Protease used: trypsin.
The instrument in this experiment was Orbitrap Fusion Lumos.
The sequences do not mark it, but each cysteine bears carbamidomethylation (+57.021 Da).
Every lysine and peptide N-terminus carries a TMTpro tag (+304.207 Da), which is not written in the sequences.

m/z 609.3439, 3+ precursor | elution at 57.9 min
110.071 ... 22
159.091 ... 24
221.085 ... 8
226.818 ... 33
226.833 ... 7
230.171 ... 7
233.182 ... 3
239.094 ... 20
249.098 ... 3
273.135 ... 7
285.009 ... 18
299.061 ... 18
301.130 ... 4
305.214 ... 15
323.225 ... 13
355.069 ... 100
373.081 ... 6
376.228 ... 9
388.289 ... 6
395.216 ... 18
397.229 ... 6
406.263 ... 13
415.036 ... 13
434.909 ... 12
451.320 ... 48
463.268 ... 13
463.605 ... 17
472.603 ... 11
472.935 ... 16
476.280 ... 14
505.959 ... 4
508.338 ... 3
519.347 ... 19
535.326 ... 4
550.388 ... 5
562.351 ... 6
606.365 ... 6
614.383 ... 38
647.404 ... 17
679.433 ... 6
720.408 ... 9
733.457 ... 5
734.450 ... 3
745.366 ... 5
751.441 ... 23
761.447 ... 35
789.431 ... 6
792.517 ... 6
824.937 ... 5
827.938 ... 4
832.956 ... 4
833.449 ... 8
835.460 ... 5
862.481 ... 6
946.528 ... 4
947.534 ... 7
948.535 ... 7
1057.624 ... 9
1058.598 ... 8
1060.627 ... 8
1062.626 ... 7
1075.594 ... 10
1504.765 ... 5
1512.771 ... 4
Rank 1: TLQNWQHYK [high, 99%]
Modified residues: only the fixed ones; Formula: C72[13C]14H130N18[15N]4O21; Monoisotopic mass: 1825.0132 Da; Precursor mass error: -1.8 ppm; Bond coverage: 8 of 8; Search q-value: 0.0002; Residues whose order the peaks leave open: none
Labelled peaks: 451.320 -> y_1; 614.383 -> y_2; 761.447 -> b_4; 159.091 -> imm. W; 751.441 -> y_3; 110.071 -> imm. H; 519.347 -> b_2; 647.404 -> b_3; 305.214 -> whole tag; 406.263 -> b_1; 1075.594 -> b_6; 376.228 -> y_3(2+); 948.535 -> b_5 M+1; 947.534 -> b_5; 862.481 -> y_4-17; 733.457 -> a_4